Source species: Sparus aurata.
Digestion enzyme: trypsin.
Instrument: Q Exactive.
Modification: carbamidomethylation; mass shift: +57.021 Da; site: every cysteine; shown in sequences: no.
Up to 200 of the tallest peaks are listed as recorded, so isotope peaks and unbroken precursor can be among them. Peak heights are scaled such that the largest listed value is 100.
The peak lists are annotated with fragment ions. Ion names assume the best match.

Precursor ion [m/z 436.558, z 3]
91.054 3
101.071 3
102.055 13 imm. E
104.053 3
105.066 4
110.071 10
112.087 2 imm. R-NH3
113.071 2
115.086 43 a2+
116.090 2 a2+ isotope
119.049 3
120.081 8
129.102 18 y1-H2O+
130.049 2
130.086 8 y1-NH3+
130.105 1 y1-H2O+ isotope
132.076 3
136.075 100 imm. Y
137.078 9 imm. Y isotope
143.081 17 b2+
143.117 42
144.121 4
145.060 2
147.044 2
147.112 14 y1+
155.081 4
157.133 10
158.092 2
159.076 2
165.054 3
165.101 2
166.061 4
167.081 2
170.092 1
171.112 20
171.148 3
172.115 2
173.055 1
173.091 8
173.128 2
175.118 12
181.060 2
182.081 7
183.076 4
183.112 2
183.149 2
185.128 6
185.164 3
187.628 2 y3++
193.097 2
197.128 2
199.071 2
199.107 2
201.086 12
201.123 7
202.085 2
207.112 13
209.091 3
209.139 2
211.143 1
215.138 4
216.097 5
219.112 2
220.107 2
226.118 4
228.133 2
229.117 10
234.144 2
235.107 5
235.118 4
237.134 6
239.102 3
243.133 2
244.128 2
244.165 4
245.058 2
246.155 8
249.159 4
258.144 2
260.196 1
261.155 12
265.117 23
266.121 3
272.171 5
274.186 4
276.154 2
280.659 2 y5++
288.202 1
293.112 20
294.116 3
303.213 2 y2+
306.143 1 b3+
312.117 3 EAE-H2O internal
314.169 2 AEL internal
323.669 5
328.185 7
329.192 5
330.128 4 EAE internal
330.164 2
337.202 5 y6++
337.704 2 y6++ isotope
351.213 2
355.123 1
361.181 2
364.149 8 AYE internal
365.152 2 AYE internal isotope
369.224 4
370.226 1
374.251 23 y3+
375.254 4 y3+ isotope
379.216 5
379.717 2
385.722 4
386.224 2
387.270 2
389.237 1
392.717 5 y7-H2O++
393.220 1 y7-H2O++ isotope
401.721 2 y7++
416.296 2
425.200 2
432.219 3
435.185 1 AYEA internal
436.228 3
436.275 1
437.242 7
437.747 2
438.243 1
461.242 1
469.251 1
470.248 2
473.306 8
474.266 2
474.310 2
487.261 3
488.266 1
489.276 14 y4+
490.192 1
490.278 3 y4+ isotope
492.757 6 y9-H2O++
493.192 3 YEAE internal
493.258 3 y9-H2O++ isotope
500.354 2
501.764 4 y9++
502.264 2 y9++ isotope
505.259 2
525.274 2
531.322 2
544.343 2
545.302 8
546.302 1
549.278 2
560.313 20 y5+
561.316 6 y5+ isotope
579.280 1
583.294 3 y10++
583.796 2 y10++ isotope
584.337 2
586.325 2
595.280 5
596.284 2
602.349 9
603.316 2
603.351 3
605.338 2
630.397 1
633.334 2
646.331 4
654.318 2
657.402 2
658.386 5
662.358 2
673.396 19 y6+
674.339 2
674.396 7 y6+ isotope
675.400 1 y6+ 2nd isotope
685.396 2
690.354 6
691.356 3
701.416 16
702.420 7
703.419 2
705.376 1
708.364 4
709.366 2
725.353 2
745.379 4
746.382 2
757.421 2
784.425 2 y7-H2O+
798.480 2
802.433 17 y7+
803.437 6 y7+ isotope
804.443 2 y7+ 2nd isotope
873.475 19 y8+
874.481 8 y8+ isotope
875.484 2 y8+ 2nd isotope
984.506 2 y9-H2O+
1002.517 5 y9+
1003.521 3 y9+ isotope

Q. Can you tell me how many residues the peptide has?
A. Number of residues: 12.

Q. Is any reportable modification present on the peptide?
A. Nope.

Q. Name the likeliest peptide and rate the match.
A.
1. AAYEAELADARK 99%

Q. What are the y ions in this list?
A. y1, y2, y3, y4, y5, y6, y7, y8, y9 and y10.

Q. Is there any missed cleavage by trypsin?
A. Cleavage was missed after R11, for a total of 1.

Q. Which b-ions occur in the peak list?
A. b2 and b3.